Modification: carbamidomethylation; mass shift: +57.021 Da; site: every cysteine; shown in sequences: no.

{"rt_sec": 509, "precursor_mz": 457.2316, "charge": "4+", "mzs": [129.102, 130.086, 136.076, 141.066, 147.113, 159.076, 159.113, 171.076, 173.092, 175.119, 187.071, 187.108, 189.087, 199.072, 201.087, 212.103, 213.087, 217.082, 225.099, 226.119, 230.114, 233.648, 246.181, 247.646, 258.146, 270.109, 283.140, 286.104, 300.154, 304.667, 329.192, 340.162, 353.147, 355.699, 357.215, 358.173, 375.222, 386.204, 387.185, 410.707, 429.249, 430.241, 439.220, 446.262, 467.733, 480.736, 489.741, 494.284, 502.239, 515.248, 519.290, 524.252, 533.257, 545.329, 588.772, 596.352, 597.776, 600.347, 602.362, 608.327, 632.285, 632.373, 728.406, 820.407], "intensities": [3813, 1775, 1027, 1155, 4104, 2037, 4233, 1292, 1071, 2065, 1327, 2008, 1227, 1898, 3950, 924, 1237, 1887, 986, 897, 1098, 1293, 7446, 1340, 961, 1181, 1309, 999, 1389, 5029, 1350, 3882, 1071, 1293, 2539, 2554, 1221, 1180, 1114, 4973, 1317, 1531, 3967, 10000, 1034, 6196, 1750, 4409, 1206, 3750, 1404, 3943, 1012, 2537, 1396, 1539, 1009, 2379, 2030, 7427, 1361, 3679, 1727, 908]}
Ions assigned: {"y1": 147.11, "y2": 246.18, "y3": 375.22, "y4": 446.26, "y5": 545.33, "b4": 494.28, "b4^2": 247.65, "b5": 608.33, "b5^2": 304.67, "b7": 820.41, "b7^2": 410.71, "b8^2": 439.22, "b9^2": 489.74, "b10^2": 533.26, "b11^2": 597.78, "y1-18": 129.10, "y1-17": 130.09, "y3-18": 357.22, "b9-18^2": 480.74, "b10-18^2": 524.25, "b11-18^2": 588.77, "b12-18^2": 632.29, "int. GT-18": 141.07, "int. GT": 159.08, "int. SV-28": 159.11, "int. TS-18": 171.08, "int. AE-28": 173.09, "int. SV": 187.11, "int. TS": 189.09, "int. SE-18": 199.07, "int. AE": 201.09, "int. NP": 212.10, "int. PD": 213.09, "int. SE": 217.08, "int. SH": 225.10, "int. SVA": 258.15, "int. PDG": 270.11, "int. VAE": 300.15, "int. ESVA": 387.19}
Top candidate: RLSHNPDGTSESVAEVK
Match probability: 0.99
Precursor error: +0.4 ppm | Matched intensity: 71% | Bond coverage: 12 of 16 | Organism: Myxococcus xanthus | Observed mass: 1824.897 Da

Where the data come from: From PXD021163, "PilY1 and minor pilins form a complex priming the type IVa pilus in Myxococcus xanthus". The sample derives from Myxococcus xanthus DK 1622. Experimental condition: strain: DK1622 derivative. Proteins were cut into peptides with trypsin. Mass spectrometer used: Q Exactive.